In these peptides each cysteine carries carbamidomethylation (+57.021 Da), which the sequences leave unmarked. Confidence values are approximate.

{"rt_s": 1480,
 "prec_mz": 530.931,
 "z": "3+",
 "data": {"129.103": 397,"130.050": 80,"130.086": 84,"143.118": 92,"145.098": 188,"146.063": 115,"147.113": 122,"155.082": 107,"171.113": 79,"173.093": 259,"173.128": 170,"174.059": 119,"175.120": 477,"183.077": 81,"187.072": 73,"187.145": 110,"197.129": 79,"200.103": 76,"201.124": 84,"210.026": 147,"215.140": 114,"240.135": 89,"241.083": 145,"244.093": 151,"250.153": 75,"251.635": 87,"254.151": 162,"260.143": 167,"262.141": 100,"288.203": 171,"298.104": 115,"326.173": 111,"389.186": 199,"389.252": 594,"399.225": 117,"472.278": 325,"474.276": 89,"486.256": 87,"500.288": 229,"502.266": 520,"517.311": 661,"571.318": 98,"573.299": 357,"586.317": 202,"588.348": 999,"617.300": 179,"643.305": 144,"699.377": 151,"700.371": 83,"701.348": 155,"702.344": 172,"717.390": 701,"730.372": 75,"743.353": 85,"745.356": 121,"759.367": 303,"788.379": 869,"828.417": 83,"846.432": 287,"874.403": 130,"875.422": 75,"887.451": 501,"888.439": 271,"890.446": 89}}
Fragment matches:
y1: 175.120
int(TI-CO): 187.145
int(TI-H2O): 197.129
int(AQ): 200.103
int(TI): 215.140
int(DQ): 244.093
y4-H2O++: 250.153
b2: 260.143
y2: 288.203
b3: 389.186
y3: 389.252
a4: 474.276
int(KEID): 486.256
y4-NH3: 500.288
b4: 502.266
y4: 517.311
y5-NH3: 571.318
y5: 588.348
b5: 617.300
y6-H2O: 699.377
y6: 717.390
y12++: 730.372
b6: 745.356
y7-H2O: 828.417
y7: 846.432
b7: 874.403
Sequence: MKEIDQEEAQTIR [high, 99%]
Mods: none
Calculated mass: 1589.7719 Da
Backbone bonds with an ion: 12 of 12
Order not fixed by the main ion series: none

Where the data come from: Sample from Fusarium graminearum. The sample: extract: stress granule-enriched fraction. For digestion, trypsin was used. Analysis was carried out on Q Exactive.